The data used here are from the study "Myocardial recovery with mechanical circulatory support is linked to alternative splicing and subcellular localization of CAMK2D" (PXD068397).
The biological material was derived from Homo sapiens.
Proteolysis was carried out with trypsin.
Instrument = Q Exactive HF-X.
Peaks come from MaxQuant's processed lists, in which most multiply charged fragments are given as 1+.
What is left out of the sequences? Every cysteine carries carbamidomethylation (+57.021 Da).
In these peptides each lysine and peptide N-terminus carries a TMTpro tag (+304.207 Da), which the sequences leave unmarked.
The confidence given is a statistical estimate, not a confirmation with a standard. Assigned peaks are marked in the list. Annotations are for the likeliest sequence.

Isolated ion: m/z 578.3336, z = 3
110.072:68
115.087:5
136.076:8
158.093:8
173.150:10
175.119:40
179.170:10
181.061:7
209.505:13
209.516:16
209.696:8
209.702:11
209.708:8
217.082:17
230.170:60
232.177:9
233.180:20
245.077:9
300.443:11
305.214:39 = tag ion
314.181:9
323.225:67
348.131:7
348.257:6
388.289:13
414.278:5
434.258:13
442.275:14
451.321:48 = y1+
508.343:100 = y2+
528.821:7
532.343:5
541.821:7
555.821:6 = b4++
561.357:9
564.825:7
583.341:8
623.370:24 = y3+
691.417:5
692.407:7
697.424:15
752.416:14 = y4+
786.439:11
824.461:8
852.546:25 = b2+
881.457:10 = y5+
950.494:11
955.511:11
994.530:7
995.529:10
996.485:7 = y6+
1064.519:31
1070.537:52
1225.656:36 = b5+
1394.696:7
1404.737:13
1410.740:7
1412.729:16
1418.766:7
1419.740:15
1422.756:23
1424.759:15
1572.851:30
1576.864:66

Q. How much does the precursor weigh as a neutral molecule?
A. The neutral mass is 1731.979 Da, from (m/z − 1.00728) × 3.

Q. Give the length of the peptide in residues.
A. A total of 7 residues.

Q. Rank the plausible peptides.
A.
- KDEEN[Deamidated]GK	near certain, 99%

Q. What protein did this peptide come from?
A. Peripheral plasma membrane protein CASK (CASK, O14936), residues 780 to 786.

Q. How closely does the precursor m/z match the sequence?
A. Theory gives m/z 578.3348; the error is then -2.0 ppm.